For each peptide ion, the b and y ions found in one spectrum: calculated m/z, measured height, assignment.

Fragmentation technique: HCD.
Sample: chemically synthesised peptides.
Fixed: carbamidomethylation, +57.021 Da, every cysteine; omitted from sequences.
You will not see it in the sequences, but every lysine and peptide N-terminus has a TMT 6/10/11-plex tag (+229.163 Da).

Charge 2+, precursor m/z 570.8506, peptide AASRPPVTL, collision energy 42
132.102 / 7 (y1)
233.150 / 33 (y2)
301.207 / 33 (b1)
308.192 / 15 (b4^2)
356.719 / 7 (b5^2)
372.244 / 46 (b2)
405.245 / 7 (b6^2)
429.271 / 15 (y4)
454.779 / 11 (b7^2)
459.276 / 26 (b3)
505.303 / 15 (b8^2)
526.324 / 100 (y5)
615.378 / 11 (b4)
682.425 / 2 (y6)
769.457 / 6 (y7)
809.483 / 2 (b6)
840.494 / 13 (y8)

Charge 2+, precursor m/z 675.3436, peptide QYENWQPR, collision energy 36
175.119 / 15 (y1)
272.172 / 43 (y2)
358.229 / 53 (b1)
400.230 / 9 (y3)
521.292 / 27 (b2)
586.310 / 13 (y4)
650.335 / 46 (b3)
700.353 / 37 (y5)
764.378 / 100 (b4)
829.395 / 17 (y6)
950.457 / 39 (b5)
992.458 / 54 (y7)
1078.516 / 33 (b6)

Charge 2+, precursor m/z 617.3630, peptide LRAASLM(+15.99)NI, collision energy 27
132.102 / 2 (y1)
246.145 / 33 (y2)
343.254 / 5 (b1)
393.180 / 16 (y3)
421.276 / 10 (b6^2)
494.794 / 49 (b7^2)
499.355 / 4 (b2)
551.816 / 100 (b8^2)
641.430 / 7 (b4)
728.462 / 9 (b5)
841.546 / 19 (b6)
891.472 / 5 (y8)
988.581 / 23 (b7)